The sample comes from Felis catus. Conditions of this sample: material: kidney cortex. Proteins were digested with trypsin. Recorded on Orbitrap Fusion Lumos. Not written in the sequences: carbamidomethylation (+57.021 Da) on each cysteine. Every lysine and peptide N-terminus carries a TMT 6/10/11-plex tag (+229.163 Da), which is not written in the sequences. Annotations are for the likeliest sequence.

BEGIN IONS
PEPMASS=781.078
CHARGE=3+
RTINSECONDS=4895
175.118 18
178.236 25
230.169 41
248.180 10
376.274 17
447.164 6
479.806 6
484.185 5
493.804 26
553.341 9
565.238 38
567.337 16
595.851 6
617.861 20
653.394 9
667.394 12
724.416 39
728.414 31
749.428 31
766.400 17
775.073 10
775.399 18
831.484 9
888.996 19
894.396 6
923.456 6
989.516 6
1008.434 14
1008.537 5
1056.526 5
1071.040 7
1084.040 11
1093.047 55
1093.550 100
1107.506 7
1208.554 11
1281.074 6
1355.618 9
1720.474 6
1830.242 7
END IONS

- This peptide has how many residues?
  16 amino acid residues.

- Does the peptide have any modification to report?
  None.

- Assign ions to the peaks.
  175.12 = y1; 230.17 = tag ion; 447.16 = y3-NH3; 493.80 = b5^2+; 565.24 = y4; 567.34 = b6^2+; 617.86 = b7^2+; 667.39 = b8^2+; 724.42 = b9^2+; 775.07 = prec-H2O^3+; 775.40 = prec-NH3^3+; 831.48 = b11^2+; 889.00 = b12^2+; 894.40 = y7; 1008.43 = y8; 1107.51 = y9; 1208.55 = y10; 1355.62 = y11

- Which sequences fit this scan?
  GVNKEFTVNITDTCER (0.99)

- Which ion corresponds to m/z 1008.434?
  That peak, m/z 1008.434, is y8: the last 8 residues (NITDTCER), charge 1+.

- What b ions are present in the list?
  b5, b6, b7, b8, b9, b11 and b12.